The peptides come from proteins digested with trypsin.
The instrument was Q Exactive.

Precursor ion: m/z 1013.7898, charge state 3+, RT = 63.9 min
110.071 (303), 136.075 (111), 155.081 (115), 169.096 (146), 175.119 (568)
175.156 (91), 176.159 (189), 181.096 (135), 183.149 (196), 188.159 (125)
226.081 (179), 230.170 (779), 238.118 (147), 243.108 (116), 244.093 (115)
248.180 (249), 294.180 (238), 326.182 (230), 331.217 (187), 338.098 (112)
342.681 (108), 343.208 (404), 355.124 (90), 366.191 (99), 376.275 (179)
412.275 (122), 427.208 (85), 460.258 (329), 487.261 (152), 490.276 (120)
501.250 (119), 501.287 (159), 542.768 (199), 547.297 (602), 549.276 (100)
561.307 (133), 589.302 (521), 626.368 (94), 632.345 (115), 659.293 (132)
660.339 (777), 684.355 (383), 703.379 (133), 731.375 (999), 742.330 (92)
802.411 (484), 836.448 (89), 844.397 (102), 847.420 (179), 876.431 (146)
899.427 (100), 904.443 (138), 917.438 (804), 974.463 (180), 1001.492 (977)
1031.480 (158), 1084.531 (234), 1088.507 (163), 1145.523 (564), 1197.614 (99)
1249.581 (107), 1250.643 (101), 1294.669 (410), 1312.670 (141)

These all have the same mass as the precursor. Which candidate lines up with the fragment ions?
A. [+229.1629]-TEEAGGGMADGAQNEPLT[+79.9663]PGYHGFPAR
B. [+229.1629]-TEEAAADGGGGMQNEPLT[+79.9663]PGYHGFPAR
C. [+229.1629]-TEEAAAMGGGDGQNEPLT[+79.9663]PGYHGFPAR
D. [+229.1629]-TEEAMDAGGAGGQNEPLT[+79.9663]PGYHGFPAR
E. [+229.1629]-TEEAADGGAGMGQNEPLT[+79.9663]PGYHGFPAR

[+229.1629]-TEEAAADGGGGMQNEPLT[+79.9663]PGYHGFPAR, listed as B. Matched b and y ions by option: 14 for A, 21 for B, 16 for C, 14 for D and 17 for E.

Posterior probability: 0.99
Interpreted peaks: {"110.071": "imm. H", "136.075": "imm. Y", "155.081": "int. PG", "169.096": "int. PA", "175.119": "y1", "226.081": "int. NE-H2O", "230.170": "whole tag", "243.108": "int. QN", "244.093": "int. NE", "326.182": "y3-NH3", "331.217": "b1", "342.681": "y6^2", "343.208": "y3", "460.258": "b2", "490.276": "y4", "501.250": "y9^2", "542.768": "y10-H3PO4^2", "547.297": "y5", "561.307": "a3", "589.302": "b3", "632.345": "a4", "659.293": "int. PGYHGF", "660.339": "b4", "684.355": "y6", "703.379": "a5", "731.375": "b5", "802.411": "b6", "847.420": "y7", "899.427": "b7-H2O", "904.443": "y8", "917.438": "b7", "974.463": "b8", "1001.492": "y9", "1031.480": "b9", "1084.531": "y10-H3PO4", "1088.507": "b10", "1145.523": "b11", "1197.614": "y11-H3PO4", "1294.669": "y12-H3PO4"}